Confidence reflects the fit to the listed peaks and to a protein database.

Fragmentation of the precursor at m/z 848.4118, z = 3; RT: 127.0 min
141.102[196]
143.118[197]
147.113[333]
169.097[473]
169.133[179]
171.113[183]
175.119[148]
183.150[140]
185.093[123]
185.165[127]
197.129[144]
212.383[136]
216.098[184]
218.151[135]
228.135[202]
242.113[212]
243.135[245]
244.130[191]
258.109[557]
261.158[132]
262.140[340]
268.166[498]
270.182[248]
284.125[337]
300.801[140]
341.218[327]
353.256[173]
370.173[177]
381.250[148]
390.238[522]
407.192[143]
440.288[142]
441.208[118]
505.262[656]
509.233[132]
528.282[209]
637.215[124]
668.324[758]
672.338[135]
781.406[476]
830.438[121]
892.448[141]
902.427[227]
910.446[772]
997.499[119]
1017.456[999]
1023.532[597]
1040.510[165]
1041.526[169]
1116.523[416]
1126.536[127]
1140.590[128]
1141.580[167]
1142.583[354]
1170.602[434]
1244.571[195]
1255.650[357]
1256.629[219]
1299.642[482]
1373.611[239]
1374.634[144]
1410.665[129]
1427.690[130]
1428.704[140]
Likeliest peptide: no peptide assigned

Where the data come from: Source species: Rattus norvegicus. Sample conditions: strain: Sprague-Dawley; material: liver; treatment: none (standard diet alone); dose: 0 mg/kg body weight; medium: standard diet; time: 12 weeks. Proteins were proteolysed with trypsin. MS instrument: Q Exactive | fragmentation: HCD.